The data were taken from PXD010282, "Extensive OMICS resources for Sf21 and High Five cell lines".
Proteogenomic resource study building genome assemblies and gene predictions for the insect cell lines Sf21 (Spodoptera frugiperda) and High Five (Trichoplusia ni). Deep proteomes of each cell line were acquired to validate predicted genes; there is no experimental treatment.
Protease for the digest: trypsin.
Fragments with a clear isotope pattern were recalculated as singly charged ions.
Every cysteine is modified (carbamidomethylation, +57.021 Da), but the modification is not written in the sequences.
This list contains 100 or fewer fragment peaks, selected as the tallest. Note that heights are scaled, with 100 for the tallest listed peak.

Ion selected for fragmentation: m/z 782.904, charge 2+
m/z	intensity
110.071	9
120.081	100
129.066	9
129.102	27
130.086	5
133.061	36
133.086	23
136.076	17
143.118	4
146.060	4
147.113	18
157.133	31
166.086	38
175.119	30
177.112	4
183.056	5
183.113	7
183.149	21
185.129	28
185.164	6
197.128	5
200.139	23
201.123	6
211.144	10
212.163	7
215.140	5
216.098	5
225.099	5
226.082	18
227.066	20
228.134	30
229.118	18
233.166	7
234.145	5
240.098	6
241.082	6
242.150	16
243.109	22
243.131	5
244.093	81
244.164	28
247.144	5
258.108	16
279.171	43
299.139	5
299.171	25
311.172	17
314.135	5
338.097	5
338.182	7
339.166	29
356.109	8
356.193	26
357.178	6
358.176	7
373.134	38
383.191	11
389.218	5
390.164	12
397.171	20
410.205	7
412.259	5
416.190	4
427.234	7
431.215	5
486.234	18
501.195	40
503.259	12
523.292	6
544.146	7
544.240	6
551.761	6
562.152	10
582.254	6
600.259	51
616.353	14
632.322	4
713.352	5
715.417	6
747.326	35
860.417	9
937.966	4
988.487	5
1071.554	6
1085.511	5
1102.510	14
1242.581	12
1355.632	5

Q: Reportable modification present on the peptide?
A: No modifications to list.

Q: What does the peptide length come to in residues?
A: Residues: 13.

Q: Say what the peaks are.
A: 166.086: y1 +F, 279.171: y2 +L, 244.093: b2 +DQ, 373.134: b3 +E, 501.195: b4 +Q, 600.259: b5 +V, 747.326: b6 +F, 860.417: b7 +I, 988.487: b8 +Q, 1102.510: b9 +N, 226.082: b2-H2O, 227.066: b2-NH3, 356.109: b3-NH3, 582.254: b5-H2O, 1085.511: b9-NH3, 216.098: a2, 299.171: internal NLA, 339.166: internal EQV-H2O, 356.193: internal IQN, 357.178: internal EQV, 389.218: internal FIQ, 503.259: internal FIQN, 120.081: imm. F

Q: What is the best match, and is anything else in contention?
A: DQEQVFIQNLALF (confidence 0.99)

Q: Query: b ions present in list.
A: b2, b3, b4, b5, b6, b7, b8 and b9.

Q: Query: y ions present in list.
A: y1 and y2.

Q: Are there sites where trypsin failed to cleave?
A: No site was missed.

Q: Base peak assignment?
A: The annotation at m/z 120.081 is imm. F, which stands for the immonium ion of phenylalanine.